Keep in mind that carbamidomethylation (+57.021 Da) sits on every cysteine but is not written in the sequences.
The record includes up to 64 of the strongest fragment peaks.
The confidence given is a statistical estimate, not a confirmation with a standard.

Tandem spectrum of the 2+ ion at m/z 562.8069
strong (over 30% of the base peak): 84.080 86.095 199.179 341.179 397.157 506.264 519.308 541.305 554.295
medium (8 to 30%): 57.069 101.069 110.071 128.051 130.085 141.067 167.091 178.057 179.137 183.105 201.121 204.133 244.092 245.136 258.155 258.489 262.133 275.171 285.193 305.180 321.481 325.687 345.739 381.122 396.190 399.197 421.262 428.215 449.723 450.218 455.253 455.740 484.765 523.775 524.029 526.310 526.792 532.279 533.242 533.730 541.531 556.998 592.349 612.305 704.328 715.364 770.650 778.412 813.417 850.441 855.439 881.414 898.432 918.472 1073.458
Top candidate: ILGHK[+43.0058]EEQK - 0.90
Mods: carbamylation on K5
Theoretical neutral mass: 1123.5986 Da
Matched intensity: 32%
Backbone bonds with an ion: 3 of 8
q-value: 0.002
Protein: Dehydrin ERD10 (L484_011671, W9RF95)
Measured neutral mass: 1123.599 Da
Stretches of unproven order: G3-E7, Q8-K9
Peak assignments: K-NH3 immonium = 84.080; L/I immonium = 86.095; H immonium = 110.071; y_1-NH3 = 130.085; a_2 = 199.179; y_2 = 275.171; y_7^2 = 449.723; y_8^2 = 506.264; p-NH3^2 = 554.295; b_7 = 850.441; y_7-NH3 = 881.414; y_7 = 898.432

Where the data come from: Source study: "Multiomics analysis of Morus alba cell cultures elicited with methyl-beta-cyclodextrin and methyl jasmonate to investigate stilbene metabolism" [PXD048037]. This one is from Morus alba. Recorded for this sample: material: suspension culture cells; extract: total protein, phenol extraction, tryptic digest. For digestion, trypsin was used. The fragmentation method was CID, and the measurements were made on 6550 iFunnel Q-TOF LC/MS.